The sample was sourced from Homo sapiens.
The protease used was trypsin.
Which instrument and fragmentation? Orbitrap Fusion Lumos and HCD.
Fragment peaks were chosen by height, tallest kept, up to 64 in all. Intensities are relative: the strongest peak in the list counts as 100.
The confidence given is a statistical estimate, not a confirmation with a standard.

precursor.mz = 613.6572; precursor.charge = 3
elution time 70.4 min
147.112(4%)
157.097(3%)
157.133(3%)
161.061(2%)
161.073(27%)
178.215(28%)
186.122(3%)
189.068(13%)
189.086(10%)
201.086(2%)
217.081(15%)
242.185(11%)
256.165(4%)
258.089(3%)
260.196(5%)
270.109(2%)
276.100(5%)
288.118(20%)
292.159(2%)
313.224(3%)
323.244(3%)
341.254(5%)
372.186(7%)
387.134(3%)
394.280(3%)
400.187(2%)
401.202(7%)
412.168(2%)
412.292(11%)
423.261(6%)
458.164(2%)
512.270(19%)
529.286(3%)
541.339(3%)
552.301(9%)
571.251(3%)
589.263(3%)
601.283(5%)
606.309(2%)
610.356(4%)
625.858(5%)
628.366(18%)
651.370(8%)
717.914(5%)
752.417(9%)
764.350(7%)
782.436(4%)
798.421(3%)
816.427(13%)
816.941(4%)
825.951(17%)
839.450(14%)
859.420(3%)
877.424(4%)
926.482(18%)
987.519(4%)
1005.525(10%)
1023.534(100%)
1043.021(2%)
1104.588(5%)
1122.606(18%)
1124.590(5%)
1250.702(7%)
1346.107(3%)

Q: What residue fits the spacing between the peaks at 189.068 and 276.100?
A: Between the peaks lies a gap of 87.032, matching serine (S), for which the residue mass is 87.032.

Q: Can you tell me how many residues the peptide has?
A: Residues: 17.

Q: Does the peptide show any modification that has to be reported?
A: Negative.

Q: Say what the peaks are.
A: 147.112 y(1); 260.196 y(2); 423.261 y(3); 552.301 y(4); 651.370 y(5); 752.417 y(6); 839.450 y(7); 926.482 y(8); 1023.534 y(9); 512.270 y(9)^2; 1122.606 y(10); 1250.702 y(11); 625.858 y(11)^2; 717.914 y(13)^2; 782.436 y(14)^2; 825.951 y(15)^2; 189.068 b(2); 276.100 b(3); 589.263 b(6); 816.427 b(8); 242.185 y(2)-H2O; 1005.525 y(9)-H2O; 1104.588 y(10)-H2O; 816.941 y(15)-H2O^2; 258.089 b(3)-H2O; 387.134 b(4)-H2O; 458.164 b(5)-H2O; 571.251 b(6)-H2O; 798.421 b(8)-H2O; 161.073 a(2); 189.086 int. ST; 201.086 int. EA; 217.081 int. SE; 270.109 int. SEA-H2O; 288.118 int. SEA; 313.224 int. ALK; 341.254 int. LKV; 401.202 int. SEAL; 412.292 int. ALKV; 601.283 int. PSSTVE

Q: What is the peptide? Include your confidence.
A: GMSEALKVPSSTVEYLK
Assignment confidence: 99%

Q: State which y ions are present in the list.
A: y1, y2, y3, y4, y5, y6, y7, y8, y9, y10, y11, y13, y14 and y15.

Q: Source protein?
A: Mth938 domain-containing protein (AAMDC, Q9H7C9), residues 70 to 86.

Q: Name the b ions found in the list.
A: b2, b3, b6 and b8.